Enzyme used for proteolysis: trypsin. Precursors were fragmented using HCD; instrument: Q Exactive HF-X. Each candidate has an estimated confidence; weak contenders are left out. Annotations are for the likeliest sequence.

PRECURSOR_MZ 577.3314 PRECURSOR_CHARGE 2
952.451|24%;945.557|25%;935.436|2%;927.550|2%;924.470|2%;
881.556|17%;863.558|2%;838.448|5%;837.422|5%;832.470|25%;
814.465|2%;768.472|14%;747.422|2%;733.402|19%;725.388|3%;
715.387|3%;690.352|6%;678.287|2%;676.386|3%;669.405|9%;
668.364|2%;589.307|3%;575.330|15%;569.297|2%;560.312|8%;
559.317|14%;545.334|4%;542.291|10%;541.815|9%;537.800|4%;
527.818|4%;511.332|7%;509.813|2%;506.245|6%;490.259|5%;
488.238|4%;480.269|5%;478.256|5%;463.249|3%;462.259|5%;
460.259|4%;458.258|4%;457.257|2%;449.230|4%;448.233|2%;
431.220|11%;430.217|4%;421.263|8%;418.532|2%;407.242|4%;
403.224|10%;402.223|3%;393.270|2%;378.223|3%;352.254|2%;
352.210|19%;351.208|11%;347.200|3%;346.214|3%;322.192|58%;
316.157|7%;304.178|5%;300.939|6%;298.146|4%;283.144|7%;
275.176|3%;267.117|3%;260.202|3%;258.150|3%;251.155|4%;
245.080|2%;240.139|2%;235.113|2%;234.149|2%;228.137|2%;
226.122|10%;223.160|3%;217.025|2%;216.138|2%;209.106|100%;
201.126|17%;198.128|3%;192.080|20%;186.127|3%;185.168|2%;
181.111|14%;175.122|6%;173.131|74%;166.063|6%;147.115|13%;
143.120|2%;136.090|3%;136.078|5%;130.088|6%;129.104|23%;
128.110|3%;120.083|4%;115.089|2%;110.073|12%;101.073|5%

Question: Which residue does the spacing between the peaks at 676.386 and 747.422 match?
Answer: A difference of 71.036 is observed; it matches alanine (A), residue mass 71.037.

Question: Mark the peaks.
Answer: 110.07 (imm H), 129.10 (y1-H2O), 130.09 (y1-NH3), 147.12 (y1), 181.11 (a2), 209.11 (b2), 240.14 (int(VGT-H2O)), 258.15 (int(VGT)), 260.20 (y2), 304.18 (b3-H2O), 322.19 (b3), 393.27 (a4), 407.24 (y3), 421.26 (b4), 509.81 (y10-CH4SO^2), 511.33 (y5-CH4SO), 541.82 (y10^2), 545.33 (precursor-CH4SO^2), 575.33 (y5), 669.41 (y7-CH4SO), 676.39 (b7), 715.39 (y7-H2O), 733.40 (y7), 747.42 (b8), 768.47 (y8-CH4SO), 814.47 (y8-H2O), 832.47 (y8), 881.56 (y9-CH4SO), 927.55 (y9-H2O), 945.56 (y9)

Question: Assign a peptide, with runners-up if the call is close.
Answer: AHLVGTPAM[+15.9949]IK
Estimated confidence: almost certain
Further peaks fit a co-eluting peptide: TVDFTENAQK [z=2] - 201.13 (b2), 275.18 (y2), 316.16 (b3), 346.21 (y3), 460.26 (y4), 589.31 (y5), 690.35 (y6), 837.42 (y7), 952.45 (y8)